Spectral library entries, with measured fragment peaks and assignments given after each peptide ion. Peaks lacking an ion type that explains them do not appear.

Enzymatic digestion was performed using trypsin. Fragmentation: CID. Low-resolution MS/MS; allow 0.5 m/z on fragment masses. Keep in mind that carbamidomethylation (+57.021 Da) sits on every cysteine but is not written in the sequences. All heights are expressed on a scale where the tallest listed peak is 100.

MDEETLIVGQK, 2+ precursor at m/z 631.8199
247.15 17 b2
332.33 59 y3
376.22 20 b3
431.35 93 y4
432.37 13 y4 13C
487.17 8 b4-H2O
505.17 25 b4
544.39 80 y5
545.38 12 y5 13C
657.48 58 y6
658.49 12 y6 13C
701.32 26 b6-H2O
719.32 27 b6
758.50 100 y7
759.56 28 y7 13C
814.38 20 b7-H2O
832.42 32 b7
833.45 8 b7 13C
869.58 7 y8-H2O
887.57 53 y8
888.60 14 y8 13C
913.46 19 b8-H2O
931.55 29 b8
932.48 7 b8 13C
998.59 12 y9-H2O
1016.58 57 y9
1017.58 19 y9 13C
1116.49 7 b10
1131.62 37 y10
1132.66 13 y10 13C
Chance of being right: 99%